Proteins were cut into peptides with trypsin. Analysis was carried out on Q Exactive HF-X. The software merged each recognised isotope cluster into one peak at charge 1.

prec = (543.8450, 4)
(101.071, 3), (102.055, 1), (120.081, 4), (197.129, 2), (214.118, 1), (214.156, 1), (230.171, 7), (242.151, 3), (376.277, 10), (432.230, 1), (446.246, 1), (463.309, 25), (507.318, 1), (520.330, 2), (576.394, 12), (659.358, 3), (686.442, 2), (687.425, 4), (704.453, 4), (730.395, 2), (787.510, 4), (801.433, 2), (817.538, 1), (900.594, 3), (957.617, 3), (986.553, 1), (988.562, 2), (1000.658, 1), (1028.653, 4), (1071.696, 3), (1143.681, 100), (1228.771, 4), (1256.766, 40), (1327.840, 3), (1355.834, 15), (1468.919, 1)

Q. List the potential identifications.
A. (tmt)-AK(tmt)EIGADLVLQISK(tmt), very strong

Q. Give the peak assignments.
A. y1 376.277, y2 463.309, y3 576.394, y4 704.453, y5 817.538, b3 787.510, b4 900.594, b5 957.617, b6 1028.653, b7 1143.681, b8 1256.766, b9 1355.834, b10 1468.919, y4-H2O 686.442, y4-NH3 687.425, a6 1000.658, a8 1228.771, a9 1327.840, LQ-CO internal 214.156, LQ internal 242.151, imm. Q 101.071, imm. E 102.055, whole tag 230.171